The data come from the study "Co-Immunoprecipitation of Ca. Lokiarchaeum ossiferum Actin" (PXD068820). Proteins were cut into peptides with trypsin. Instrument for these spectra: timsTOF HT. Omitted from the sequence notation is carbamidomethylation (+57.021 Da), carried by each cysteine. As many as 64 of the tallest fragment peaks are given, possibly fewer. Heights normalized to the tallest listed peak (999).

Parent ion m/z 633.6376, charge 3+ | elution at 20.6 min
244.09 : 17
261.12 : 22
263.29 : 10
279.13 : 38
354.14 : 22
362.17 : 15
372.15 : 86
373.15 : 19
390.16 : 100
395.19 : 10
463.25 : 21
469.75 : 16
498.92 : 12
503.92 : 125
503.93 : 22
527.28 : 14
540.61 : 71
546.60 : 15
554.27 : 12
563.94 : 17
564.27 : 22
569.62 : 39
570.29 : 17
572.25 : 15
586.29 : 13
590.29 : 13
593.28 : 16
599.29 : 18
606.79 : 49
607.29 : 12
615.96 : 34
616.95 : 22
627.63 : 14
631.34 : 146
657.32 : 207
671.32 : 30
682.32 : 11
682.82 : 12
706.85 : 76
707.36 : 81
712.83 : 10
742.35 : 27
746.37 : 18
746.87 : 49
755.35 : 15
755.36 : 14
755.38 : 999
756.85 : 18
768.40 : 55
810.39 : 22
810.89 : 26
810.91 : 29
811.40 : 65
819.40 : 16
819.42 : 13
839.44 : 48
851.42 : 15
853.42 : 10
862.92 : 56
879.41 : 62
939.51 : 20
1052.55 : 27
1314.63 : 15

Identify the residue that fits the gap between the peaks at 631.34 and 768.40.
It works out to 137.06, which fits histidine (H) (residue mass 137.06).

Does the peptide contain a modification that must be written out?
No modifications to list.

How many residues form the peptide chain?
Number of residues: 18.

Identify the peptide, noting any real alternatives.
SSSQPVTCNVAHPATNTK (confidence 0.99)

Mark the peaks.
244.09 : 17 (b3-H2O)
261.12 : 22 (?)
263.29 : 10 (?)
279.13 : 38 (?)
354.14 : 22 (?)
362.17 : 15 (a4)
372.15 : 86 (b4-H2O)
373.15 : 19 (?)
390.16 : 100 (b4)
395.19 : 10 (?)
463.25 : 21 (y4)
469.75 : 16 (y9^2)
498.92 : 12 (?)
503.92 : 125 (?)
503.93 : 22 (?)
527.28 : 14 (?)
540.61 : 71 (?)
546.60 : 15 (?)
554.27 : 12 (?)
563.94 : 17 (?)
564.27 : 22 (?)
569.62 : 39 (?)
570.29 : 17 (?)
572.25 : 15 (?)
586.29 : 13 (b6)
590.29 : 13 (?)
593.28 : 16 (?)
599.29 : 18 (?)
606.79 : 49 (y11^2)
607.29 : 12 (?)
615.96 : 34 (?)
616.95 : 22 (?)
627.63 : 14 (prec-H2O^3)
631.34 : 146 (y6)
657.32 : 207 (y12^2)
671.32 : 30 (internal PVTCNV)
682.32 : 11 (?)
682.82 : 12 (?)
706.85 : 76 (y13^2)
707.36 : 81 (y13^2 M+1)
712.83 : 10 (?)
742.35 : 27 (?)
746.37 : 18 (y14-H2O^2)
746.87 : 49 (?)
755.35 : 15 (?)
755.36 : 14 (?)
755.38 : 999 (y14^2)
756.85 : 18 (?)
768.40 : 55 (y7)
810.39 : 22 (y15-H2O^2)
810.89 : 26 (y15-NH3^2)
810.91 : 29 (?)
811.40 : 65 (?)
819.40 : 16 (y15^2)
819.42 : 13 (?)
839.44 : 48 (y8)
851.42 : 15 (?)
853.42 : 10 (?)
862.92 : 56 (y16^2)
879.41 : 62 (?)
939.51 : 20 (?)
1052.55 : 27 (y10)
1314.63 : 15 (?)